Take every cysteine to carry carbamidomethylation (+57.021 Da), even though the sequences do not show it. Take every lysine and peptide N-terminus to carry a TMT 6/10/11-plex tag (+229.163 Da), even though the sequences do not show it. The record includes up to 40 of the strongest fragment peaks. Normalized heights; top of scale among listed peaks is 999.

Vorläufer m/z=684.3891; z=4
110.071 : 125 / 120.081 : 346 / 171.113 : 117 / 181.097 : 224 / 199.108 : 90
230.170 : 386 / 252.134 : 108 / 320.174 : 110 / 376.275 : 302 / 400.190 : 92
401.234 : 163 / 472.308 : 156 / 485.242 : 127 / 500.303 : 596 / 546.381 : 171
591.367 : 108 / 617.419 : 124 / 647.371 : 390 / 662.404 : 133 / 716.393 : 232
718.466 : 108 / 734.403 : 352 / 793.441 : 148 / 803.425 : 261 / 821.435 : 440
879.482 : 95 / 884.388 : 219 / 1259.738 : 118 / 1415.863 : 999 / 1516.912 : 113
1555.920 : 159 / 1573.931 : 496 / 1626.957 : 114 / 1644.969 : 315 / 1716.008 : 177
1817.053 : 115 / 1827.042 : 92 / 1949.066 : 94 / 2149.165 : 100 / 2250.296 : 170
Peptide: GNVFSSPTAAGTPNKETAGLK - 99%
Modifications: only the fixed ones
Elemental formula: C112[13C]12H203N28[15N]3O37
Theoretical neutral mass: 2733.5270 Da
Precursor mass error: +0.1 ppm
Backbone bonds with an ion: 15 of 20
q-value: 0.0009
Protein match: Caldesmon (CALD1, Q05682)
Taxon: Homo sapiens
Order not fixed by the main ion series: G1-N2, P13-E16, G19-L20
What each peak is:
110.071 : 125 none / 120.081 : 346 imm(F) / 171.113 : 117 GL internal / 181.097 : 224 PT-H2O internal / 199.108 : 90 PT internal
230.170 : 386 tag ion / 252.134 : 108 none / 320.174 : 110 none / 376.275 : 302 y1 / 400.190 : 92 none
401.234 : 163 b2 / 472.308 : 156 a3 / 485.242 : 127 none / 500.303 : 596 b3 / 546.381 : 171 y3
591.367 : 108 none / 617.419 : 124 y4 / 647.371 : 390 b4 / 662.404 : 133 none / 716.393 : 232 b5-H2O
718.466 : 108 y5 / 734.403 : 352 b5 / 793.441 : 148 a6 / 803.425 : 261 b6-H2O / 821.435 : 440 b6
879.482 : 95 none / 884.388 : 219 none / 1259.738 : 118 none / 1415.863 : 999 y9 / 1516.912 : 113 y10
1555.920 : 159 y11-H2O / 1573.931 : 496 y11 / 1626.957 : 114 y12-H2O / 1644.969 : 315 y12 / 1716.008 : 177 y13
1817.053 : 115 y14 / 1827.042 : 92 none / 1949.066 : 94 none / 2149.165 : 100 none / 2250.296 : 170 none

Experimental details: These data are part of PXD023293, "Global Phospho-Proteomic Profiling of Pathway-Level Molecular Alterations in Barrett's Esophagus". Species of origin: Homo sapiens. Sample conditions: material: esophageal biopsy; multiplexed: Barrett's esophagus, paired adjacent normal and non-Barrett's control biopsies. Proteins were subjected to digestion with trypsin. Instrument of acquisition: Q Exactive HF-X. The peak lists were processed by MaxQuant, which moves fragments of known charge to their 1+ m/z.